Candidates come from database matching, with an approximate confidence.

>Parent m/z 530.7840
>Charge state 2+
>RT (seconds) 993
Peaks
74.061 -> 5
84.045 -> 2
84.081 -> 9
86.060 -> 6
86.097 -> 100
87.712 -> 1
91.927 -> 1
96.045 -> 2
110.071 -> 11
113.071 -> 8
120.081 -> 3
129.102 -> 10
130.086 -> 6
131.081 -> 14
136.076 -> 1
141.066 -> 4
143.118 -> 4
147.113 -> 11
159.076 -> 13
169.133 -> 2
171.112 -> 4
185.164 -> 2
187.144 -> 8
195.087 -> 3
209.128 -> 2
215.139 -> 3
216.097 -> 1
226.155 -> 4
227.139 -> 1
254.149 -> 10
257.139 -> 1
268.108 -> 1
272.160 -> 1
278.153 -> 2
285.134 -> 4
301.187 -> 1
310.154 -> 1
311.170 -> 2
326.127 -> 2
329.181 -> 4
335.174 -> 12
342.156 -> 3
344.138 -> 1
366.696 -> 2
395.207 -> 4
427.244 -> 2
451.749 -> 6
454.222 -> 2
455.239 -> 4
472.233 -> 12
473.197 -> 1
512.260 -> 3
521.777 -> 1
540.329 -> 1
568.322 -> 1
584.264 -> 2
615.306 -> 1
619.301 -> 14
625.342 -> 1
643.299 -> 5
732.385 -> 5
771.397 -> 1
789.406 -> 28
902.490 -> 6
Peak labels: [(147.113, "y1"), (278.153, "y2"), (335.174, "y3"), (472.233, "y4"), (619.301, "y5"), (310.154, "y5^2"), (732.385, "y6"), (366.696, "y6^2"), (789.406, "y7"), (395.207, "y7^2"), (902.490, "y8"), (451.749, "y8^2"), (159.076, "b2"), (272.160, "b3"), (329.181, "b4"), (129.102, "y1-H2O"), (130.086, "y1-NH3"), (454.222, "y4-H2O"), (141.066, "b2-H2O"), (254.149, "b3-H2O"), (311.170, "b4-H2O"), (131.081, "a2"), (301.187, "a4"), (521.777, "parent-H2O^2"), (143.118, "LG-CO internal"), (171.112, "LG internal"), (187.144, "TL-CO internal"), (195.087, "HG internal"), (215.139, "TL internal"), (257.139, "FH-CO internal"), (285.134, "FH internal"), (326.127, "HGM internal"), (342.156, "FHG internal"), (455.239, "GIFH internal"), (473.197, "FHGM internal"), (74.061, "T immonium"), (84.081, "K-NH3 immonium"), (86.097, "L/I immonium"), (110.071, "H immonium"), (120.081, "F immonium")]
Match: GTLGIFHGMK, 99%
Modified residues: none
Precursor error: -0.1 ppm
Bond coverage: 8 of 9
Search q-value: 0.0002
Protein: Tryptophan synthase beta chain (trpB, A3DFB4)
Position in protein: 272-281
Taxon: Acetivibrio thermocellus

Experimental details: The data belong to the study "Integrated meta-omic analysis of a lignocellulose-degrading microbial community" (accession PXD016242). Recorded for this sample: organism: SEM1b microbial consortium (Ruminiclostridium thermocellum, Coprothermobacter proteolyticus, Methanothermobacter thermautotrophicus and others); material: cells from culture; medium: spruce cellulose medium; time: 18 h. The proteins had been digested by trypsin. The instrument in this experiment was Q Exactive; ions were fragmented by HCD.